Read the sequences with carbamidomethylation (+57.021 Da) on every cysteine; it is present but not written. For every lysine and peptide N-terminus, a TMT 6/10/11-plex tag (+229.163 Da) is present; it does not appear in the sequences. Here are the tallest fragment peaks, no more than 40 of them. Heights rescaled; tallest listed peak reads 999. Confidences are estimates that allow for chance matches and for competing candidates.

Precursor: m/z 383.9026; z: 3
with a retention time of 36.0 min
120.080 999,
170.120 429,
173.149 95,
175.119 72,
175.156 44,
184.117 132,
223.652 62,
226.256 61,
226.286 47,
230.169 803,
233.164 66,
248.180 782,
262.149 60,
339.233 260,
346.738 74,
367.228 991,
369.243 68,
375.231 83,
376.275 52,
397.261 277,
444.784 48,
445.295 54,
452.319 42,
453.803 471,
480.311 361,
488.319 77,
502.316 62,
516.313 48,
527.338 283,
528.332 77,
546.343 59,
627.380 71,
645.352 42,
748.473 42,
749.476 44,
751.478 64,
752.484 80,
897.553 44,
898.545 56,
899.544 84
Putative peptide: RFELLSR
Reliability: moderate
Not ruled out: FRELISR (very weak)
More than one sequence is compatible with the scan.
Precursor neutral mass: 1148.686 Da
Labelled peaks, taking the likeliest candidate: imm. F at 120.080 | y1 at 175.119 | cleaved tag at 230.169 | y2 at 262.149 | y3 at 375.231 | b5^2 at 444.784 | y4 at 488.319 | b2-NH3 at 516.313 | b3-NH3 at 645.352

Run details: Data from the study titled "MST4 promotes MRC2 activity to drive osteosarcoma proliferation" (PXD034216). Species: Homo sapiens. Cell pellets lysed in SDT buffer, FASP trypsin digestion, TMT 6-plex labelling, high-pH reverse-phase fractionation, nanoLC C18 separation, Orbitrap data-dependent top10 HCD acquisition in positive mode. The protein sample was treated with trypsin for digestion. Measured on Orbitrap Fusion (HCD).